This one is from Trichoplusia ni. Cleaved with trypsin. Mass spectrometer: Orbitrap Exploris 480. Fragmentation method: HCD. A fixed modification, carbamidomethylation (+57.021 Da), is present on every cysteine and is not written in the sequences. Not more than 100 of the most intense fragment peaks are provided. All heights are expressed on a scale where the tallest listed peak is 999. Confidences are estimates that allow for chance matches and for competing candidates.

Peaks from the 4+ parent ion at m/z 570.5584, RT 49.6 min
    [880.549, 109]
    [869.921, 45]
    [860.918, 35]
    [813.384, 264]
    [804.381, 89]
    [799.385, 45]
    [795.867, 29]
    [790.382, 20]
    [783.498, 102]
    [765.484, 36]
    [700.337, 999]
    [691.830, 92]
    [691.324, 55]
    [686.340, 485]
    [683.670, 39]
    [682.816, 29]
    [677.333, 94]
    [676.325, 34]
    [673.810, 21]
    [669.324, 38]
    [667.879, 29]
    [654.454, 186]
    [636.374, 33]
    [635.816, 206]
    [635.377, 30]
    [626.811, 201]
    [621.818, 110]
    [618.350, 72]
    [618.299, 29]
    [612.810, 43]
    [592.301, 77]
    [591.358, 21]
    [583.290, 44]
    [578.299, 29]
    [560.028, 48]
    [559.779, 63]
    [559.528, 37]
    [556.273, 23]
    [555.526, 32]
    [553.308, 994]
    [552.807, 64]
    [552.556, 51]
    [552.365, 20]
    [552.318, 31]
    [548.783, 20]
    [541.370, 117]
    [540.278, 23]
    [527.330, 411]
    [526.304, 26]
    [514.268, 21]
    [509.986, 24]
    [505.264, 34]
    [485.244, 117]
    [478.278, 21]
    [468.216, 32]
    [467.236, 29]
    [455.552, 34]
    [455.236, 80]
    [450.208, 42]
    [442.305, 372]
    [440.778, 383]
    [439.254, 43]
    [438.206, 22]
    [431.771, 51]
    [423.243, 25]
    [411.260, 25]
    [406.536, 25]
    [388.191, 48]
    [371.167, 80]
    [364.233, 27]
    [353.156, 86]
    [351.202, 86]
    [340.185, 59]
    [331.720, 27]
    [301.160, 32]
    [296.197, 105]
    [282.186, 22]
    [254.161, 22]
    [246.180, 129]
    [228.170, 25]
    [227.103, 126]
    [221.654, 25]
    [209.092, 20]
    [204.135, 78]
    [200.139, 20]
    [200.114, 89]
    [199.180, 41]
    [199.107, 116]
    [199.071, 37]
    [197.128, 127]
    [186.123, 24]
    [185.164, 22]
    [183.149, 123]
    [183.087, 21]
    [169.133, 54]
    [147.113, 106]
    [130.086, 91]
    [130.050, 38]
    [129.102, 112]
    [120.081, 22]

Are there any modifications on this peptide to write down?
No reportable modification.

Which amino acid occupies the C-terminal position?
Lysine, K.

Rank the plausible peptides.
#1 QPRQRQQSSSSEPELVPVVK - very strong, 99%

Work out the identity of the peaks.
129.10 is y1-H2O; 130.09 is y1-NH3; 147.11 is y1; 169.13 is VP-CO internal; 197.13 is VP internal; 199.11 is EP-CO internal; 209.09 is b2-NH3; 221.65 is y4²⁺; 227.10 is EP internal; 228.17 is y2-H2O; 246.18 is y2; 254.16 is PR internal; 296.20 is VPV internal; 340.19 is PEL internal; 431.77 is y8-H2O²⁺; 439.25 is PELV internal; 440.78 is y8²⁺; 442.31 is y4; 505.26 is b8²⁺; 541.37 is y5; 548.78 is b9²⁺; 583.29 is b10-H2O²⁺; 592.30 is b10²⁺; 626.81 is b11-H2O²⁺; 635.38 is PELVPV internal; 635.82 is b11²⁺; 654.45 is y6; 691.83 is b12-NH3²⁺; 700.34 is b12²⁺; 765.48 is y7-H2O; 783.50 is y7; 804.38 is b14-H2O²⁺; 813.38 is b14²⁺; 860.92 is b15-H2O²⁺; 869.92 is b15²⁺; 880.55 is y8

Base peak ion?
It is b12²⁺ at m/z 700.337: the first 12 residues (QPRQRQQSSSSE), charge 2+.